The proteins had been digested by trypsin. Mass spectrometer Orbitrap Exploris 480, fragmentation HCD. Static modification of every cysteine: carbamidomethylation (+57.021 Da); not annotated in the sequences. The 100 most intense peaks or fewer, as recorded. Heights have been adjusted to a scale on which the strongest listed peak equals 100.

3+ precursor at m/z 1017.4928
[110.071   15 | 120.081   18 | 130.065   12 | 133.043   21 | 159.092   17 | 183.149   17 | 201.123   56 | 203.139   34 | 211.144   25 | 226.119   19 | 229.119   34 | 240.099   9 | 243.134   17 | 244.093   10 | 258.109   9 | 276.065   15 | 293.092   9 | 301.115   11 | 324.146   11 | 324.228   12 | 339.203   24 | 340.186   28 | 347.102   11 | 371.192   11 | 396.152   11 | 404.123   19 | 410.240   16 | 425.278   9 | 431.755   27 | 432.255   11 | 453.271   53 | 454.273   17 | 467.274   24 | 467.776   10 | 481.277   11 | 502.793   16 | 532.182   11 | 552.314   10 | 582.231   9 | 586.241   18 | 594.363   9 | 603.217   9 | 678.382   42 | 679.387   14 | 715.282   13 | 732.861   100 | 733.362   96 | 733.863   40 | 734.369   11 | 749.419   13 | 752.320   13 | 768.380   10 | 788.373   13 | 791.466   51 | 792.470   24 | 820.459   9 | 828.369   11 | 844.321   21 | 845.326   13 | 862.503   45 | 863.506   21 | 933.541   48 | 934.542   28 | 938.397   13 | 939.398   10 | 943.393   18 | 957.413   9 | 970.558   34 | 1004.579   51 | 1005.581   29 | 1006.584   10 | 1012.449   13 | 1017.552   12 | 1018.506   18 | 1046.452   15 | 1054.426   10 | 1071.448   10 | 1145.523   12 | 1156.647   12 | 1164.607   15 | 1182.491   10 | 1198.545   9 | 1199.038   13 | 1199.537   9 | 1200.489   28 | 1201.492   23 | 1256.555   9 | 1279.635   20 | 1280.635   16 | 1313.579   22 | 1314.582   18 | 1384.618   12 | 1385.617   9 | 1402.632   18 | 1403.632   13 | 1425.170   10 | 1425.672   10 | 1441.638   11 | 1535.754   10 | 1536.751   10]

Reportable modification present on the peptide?
Modifications to report: none.

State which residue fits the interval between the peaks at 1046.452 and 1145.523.
gap=99.071; residue=valine (V); residue mass=99.068

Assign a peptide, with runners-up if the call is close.
LPIEPQIAAACDQGAIEQVEEHWFDLA
Chance of being right: 0.95
Not ruled out: -

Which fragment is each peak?
110.071 imm(H), 120.081 imm(F), 133.043 imm(C(cam)), 159.092 imm(W), 183.149 a2+, 203.139 y2+, 211.144 b2+, 301.115 internal DQG, 324.228 b3+, 339.203 internal PQI, 340.186 internal PIE, 347.102 internal ACD, 371.192 internal IEQ, 396.152 internal EEH, 404.123 internal CDQ, 410.240 internal PQIA, 425.278 a4+, 453.271 b4+, 454.273 b4+ M+1, 481.277 internal PQIAA, 552.314 internal PQIAAA, 582.231 internal EEHW, 586.241 internal HWFD, 678.382 b6+, 679.387 b6+ M+1, 788.373 y6+, 791.466 b7+, 792.470 b7+ M+1, 862.503 b8+, 863.506 b8+ M+1, 933.541 b9+, 934.542 b9+ M+1, 1004.579 b10+, 1005.581 b10+ M+1, 1006.584 b10+ M+2, 1046.452 y8+, 1145.523 y9+, 1164.607 b11+, 1256.555 y10-NH3+, 1279.635 b12+, 1280.635 b12+ M+1, 1384.618 y11-H2O+, 1385.617 y11-H2O+ M+1, 1402.632 y11+, 1403.632 y11+ M+1, 1535.754 b15+, 1536.751 b15+ M+1

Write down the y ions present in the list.
y2, y6, y8, y9 and y11.

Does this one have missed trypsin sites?
No, none.

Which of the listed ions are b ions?
b2, b3, b4, b6, b7, b8, b9, b10, b11, b12 and b15.